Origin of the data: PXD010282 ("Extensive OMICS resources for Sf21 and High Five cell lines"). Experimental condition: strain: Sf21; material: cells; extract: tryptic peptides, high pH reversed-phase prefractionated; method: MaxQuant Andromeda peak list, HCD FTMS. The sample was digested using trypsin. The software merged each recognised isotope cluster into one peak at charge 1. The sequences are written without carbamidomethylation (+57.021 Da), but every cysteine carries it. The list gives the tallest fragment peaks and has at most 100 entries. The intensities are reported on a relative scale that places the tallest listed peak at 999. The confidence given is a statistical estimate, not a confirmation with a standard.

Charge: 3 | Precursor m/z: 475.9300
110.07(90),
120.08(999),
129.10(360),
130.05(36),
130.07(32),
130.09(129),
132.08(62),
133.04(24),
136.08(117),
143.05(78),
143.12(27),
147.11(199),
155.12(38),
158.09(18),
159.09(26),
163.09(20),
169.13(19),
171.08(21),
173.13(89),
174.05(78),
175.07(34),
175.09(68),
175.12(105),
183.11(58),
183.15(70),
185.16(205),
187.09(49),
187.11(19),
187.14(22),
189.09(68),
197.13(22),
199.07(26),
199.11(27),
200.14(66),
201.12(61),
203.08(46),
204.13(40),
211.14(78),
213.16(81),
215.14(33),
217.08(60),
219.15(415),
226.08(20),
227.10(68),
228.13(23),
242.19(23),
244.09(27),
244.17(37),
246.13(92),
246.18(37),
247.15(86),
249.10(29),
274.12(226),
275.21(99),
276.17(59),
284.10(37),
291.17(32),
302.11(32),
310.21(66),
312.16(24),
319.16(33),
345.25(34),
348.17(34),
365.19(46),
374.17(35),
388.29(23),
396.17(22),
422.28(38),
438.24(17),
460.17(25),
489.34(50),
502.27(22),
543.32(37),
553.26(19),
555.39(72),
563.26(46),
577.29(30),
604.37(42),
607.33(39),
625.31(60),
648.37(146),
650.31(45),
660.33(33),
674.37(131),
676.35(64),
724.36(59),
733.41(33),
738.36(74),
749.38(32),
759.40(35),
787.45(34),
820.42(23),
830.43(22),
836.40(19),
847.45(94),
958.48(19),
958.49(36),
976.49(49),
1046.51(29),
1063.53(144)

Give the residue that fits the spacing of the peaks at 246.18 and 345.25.
With a residue mass of 99.07, valine (V) matches the gap of 99.07.

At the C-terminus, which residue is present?
That is lysine (K).

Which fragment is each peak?
imm(H) (110.07), imm(F) (120.08), y1-H2O (129.10), y1-NH3 (130.09), y1 (147.11), y3++ (173.13), a2 (200.14), b2 (228.13), y2 (246.18), int(PIV) (310.21), y3 (345.25), b3-NH3 (348.17), b3 (365.19), y5 (555.39), b9-H2O (1063.53)

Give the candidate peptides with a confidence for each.
VQHFETEPIVVK
Confidence: 98%

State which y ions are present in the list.
y1, y2, y3 and y5.

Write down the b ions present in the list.
b2 and b3.